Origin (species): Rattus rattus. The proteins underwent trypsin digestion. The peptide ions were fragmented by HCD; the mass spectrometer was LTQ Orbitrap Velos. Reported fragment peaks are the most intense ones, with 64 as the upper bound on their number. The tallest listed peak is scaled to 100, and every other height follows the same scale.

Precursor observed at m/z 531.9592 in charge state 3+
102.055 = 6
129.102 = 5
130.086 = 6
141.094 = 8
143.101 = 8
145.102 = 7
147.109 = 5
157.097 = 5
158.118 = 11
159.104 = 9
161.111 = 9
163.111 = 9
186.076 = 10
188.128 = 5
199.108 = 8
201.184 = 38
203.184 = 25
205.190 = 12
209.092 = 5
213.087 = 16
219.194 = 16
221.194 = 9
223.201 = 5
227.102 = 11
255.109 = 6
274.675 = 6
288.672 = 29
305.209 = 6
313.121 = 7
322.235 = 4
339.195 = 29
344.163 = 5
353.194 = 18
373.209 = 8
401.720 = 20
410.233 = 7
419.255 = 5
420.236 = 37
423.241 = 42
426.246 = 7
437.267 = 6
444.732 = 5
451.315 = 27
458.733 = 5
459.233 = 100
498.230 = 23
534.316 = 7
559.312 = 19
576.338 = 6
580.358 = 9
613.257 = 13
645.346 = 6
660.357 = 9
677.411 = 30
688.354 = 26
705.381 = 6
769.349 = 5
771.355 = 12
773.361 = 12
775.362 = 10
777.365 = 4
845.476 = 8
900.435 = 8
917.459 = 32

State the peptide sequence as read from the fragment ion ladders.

The uncharged mass of the precursor at m/z 531.9592 (3+) is 1592.856 Da.

Beginning at water plus a proton (19.018), read the y ions from the C-terminus:
y1 451.315: +432.297 = K(+304.21)
y2 580.358: +129.043 = E
y3 677.411: +97.053 = P
Subtract the last y ion from the whole peptide (MH+): 916.45 = an open gap

b ladder from the N-terminus, baseline proton = 1.007:
b1 420.236: +419.229 = D with the terminal +304.21
b2 576.338: +156.102 = R
b3 705.381: +129.043 = E
b5 917.459: +212.078 = a gap that may be D + P (this step gives no order)
Step from the final b ion to the whole peptide (MH+ - H2O): 658.39 = an open gap

From these steps alone: [iTRAQ8plex]-DRE<212.078>PEK[iTRAQ8plex].

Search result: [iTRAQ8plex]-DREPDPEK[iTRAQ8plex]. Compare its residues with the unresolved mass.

212.078 Da is PD, whose residues add up to 212.080.
The whole peptide comes to 1592.862 Da, against 1592.856 measured.

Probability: 99%
Marked peaks: 102.055: immonium E | 199.108: EP-CO internal | 209.092: EP-H2O internal | 213.087: PD internal | 227.102: EP internal | 288.672: b2^2 | 305.209: tag ion | 353.194: b3^2 | 401.720: b4^2 | 420.236: b1 | 451.315: y1 | 459.233: b5^2 | 498.230: REPD internal | 559.312: b2-NH3 | 576.338: b2 | 580.358: y2 | 677.411: y3 | 688.354: b3-NH3 | 705.381: b3 | 900.435: b5-NH3 | 917.459: b5